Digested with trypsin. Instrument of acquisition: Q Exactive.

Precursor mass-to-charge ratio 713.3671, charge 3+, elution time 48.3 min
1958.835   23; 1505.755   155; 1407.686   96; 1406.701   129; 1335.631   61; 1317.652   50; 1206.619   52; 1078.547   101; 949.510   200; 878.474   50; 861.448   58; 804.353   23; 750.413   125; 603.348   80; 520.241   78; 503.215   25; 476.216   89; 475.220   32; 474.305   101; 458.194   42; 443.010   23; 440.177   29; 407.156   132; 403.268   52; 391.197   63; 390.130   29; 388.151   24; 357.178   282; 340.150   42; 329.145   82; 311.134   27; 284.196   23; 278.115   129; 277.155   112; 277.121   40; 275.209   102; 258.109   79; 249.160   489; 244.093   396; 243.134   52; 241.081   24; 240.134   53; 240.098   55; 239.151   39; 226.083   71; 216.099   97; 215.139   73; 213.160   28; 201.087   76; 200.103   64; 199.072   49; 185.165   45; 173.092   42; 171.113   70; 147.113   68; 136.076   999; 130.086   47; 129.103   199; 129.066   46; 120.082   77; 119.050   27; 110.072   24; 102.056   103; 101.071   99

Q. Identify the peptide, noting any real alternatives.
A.
1) IYNEIVAEQEAQFEAQKK 99%

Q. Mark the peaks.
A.
- 101.071: imm Q
- 102.056: imm E
- 120.082: imm F
- 129.103: y1-18
- 130.086: y1-17
- 136.076: imm Y
- 147.113: y1
- 171.113: int. VA
- 173.092: int. AE-28
- 185.165: int. IV-28
- 200.103: int. AQ
- 201.087: int. AE
- 213.160: int. IV
- 215.139: int. EI-28
- 216.099: int. NE-28
- 226.083: int. NE-18
- 240.098: int. EQ-18
- 243.134: int. EI
- 244.093: int. NE
- 249.160: a2
- 258.109: int. EQ
- 275.209: y2
- 277.121: int. FE
- 277.155: b2
- 278.115: int. YN
- 284.196: int. IVA
- 311.134: int. AEQ-18
- 329.145: int. AEQ
- 357.178: int. NEI
- 391.197: b3
- 403.268: y3
- 407.156: int. YNE
- 474.305: y4
- 476.216: int. EAQF
- 503.215: b4-17
- 520.241: b4
- 603.348: y5
- 750.413: y6
- 861.448: y7-17
- 878.474: y7
- 949.510: y8
- 1078.547: y9
- 1206.619: y10
- 1317.652: y11-18
- 1335.631: y11
- 1406.701: y12
- 1505.755: y13

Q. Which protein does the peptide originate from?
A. ATPase (FUT82_06450, A0A0B7GTE2, Treponema phagedenis), residues 45 to 62.

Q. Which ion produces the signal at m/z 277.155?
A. What appears at m/z 277.155 is b2, namely the first 2 residues (IY), charge 1+.